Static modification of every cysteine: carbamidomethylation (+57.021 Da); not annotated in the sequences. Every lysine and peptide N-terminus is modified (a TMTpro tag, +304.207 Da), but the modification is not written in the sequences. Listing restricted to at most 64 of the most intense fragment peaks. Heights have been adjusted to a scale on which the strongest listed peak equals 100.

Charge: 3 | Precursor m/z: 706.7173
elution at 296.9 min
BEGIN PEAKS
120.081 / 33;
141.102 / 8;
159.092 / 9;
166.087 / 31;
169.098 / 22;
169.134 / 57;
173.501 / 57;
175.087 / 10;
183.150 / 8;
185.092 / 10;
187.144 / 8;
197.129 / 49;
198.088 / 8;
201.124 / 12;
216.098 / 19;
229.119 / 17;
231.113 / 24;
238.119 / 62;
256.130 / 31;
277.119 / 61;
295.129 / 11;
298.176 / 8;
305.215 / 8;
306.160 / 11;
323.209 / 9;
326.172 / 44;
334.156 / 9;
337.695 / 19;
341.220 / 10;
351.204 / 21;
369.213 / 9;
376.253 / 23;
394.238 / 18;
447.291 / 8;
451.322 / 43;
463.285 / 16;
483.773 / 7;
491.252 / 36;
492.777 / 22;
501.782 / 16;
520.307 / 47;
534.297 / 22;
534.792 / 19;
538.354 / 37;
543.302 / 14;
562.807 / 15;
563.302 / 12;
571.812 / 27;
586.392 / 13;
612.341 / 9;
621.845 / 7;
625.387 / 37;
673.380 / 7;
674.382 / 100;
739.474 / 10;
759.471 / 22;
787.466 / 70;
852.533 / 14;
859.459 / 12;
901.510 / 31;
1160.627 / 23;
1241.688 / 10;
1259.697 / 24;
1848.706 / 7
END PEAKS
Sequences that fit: {"ASGPGLNTTGVPASLPVEF": 0.99}
Molecular formula: C89[13C]7H153N21[15N]2O30
Monoisotopic mass: 2117.1329 Da
Precursor mass error: -1.3 ppm
Intensity explained: 48%
Bond coverage: 11 of 18
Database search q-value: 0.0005
Source protein: Filamin-A (Flna, Q8BTM8)
Protein's organism: Mus musculus
Neutral mass: 2117.130 Da
Termini: one end was not made by the enzyme
Stretches of unproven order: P4-G5, T8-G10, P12-L15, P16-V17
Fragment assignments: 120.08 [immonium F], 166.09 [y(1)], 238.12 [int PAS-H2O], 256.13 [int PAS], 277.12 [y(2)-H2O], 295.13 [y(2)], 298.18 [int SLP], 305.22 [tag ion], 326.17 [int PVE], 369.21 [int PASL], 376.25 [b(1)], 463.29 [b(2)], 491.25 [y(4)], 520.31 [b(3)], 674.38 [b(5)], 759.47 [a(6)], 787.47 [b(6)], 859.46 [y(8)], 901.51 [b(7)], 1160.63 [b(10)], 1241.69 [b(11)-H2O], 1259.70 [b(11)]

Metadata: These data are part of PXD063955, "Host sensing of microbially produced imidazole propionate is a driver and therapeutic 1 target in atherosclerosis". The sample comes from Mus musculus. Peptides were produced with trypsin as the protease. Tandem mass spectra were obtained on Orbitrap Fusion by means of HCD fragmentation.